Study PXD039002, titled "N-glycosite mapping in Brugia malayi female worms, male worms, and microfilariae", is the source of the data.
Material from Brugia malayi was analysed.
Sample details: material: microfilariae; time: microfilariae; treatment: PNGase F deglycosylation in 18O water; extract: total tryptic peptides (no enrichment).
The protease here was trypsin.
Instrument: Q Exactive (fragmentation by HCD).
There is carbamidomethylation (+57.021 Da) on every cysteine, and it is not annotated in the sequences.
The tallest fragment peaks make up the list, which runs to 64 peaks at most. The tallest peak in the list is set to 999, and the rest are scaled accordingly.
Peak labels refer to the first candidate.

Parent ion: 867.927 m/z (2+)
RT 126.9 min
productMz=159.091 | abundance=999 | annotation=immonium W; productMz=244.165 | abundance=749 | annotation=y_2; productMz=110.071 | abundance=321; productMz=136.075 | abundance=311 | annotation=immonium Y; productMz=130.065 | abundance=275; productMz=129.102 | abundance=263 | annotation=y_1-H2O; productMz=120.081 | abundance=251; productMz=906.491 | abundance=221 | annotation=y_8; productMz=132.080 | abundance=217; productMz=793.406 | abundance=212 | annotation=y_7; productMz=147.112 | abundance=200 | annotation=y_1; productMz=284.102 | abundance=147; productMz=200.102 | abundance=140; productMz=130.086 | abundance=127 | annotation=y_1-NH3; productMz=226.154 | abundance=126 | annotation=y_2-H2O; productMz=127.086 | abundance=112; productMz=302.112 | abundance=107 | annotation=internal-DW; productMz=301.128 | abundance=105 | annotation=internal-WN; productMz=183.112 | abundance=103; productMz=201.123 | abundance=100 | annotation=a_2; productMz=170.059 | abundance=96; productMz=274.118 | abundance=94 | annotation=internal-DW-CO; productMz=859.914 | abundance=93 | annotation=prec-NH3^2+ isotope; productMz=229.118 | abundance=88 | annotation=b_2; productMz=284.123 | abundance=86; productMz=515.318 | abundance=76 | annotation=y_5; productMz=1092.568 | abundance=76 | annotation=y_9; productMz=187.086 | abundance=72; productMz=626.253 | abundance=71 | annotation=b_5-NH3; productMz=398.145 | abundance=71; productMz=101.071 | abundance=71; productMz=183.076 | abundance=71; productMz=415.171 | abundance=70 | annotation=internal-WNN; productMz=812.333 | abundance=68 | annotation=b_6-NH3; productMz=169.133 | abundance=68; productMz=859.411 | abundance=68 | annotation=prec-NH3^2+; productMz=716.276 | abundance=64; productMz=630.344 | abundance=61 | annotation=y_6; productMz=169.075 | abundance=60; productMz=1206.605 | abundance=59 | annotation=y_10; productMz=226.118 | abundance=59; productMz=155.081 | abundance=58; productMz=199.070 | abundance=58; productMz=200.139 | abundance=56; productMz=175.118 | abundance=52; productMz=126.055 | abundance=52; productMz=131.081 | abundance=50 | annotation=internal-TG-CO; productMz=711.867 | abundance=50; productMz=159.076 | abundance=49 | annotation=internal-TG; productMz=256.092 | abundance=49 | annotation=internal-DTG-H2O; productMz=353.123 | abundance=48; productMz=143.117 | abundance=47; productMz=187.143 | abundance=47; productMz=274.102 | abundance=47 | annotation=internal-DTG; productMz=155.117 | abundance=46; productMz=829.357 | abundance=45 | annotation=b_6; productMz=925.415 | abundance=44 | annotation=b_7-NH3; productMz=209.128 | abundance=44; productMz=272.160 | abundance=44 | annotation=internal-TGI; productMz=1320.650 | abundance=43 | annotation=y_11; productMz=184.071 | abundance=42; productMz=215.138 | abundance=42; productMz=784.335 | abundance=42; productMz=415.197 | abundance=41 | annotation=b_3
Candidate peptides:
1. IDWNNWLYDTGIPK (prob. 0.99)
Molecular formula: C82H115N19O23
Backbone bonds with an ion: 10 of 13
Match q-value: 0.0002
Residues the ladder does not order: I1-D2, T10-I12